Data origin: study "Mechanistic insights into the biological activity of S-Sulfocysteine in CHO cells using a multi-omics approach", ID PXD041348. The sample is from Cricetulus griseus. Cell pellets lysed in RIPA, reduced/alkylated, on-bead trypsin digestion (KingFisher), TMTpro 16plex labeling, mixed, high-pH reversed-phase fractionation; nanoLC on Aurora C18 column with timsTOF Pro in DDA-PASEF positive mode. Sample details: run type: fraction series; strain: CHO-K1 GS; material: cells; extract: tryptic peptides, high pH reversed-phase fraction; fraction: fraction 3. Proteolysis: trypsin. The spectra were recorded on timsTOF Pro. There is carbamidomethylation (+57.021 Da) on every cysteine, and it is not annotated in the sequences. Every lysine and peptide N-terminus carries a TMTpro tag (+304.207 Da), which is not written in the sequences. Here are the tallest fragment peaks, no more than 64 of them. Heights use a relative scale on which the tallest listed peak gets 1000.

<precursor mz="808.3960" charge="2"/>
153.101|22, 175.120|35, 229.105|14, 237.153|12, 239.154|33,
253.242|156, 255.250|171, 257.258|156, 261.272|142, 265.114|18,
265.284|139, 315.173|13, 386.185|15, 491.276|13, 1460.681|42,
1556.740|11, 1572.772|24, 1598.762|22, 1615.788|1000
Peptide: ADFMTNQTPMR
ID confidence: possible
Observed mass: 1614.777 Da
Annotation: y1 175.120 | y3-NH3 386.185 | b2 491.276 | p 1615.788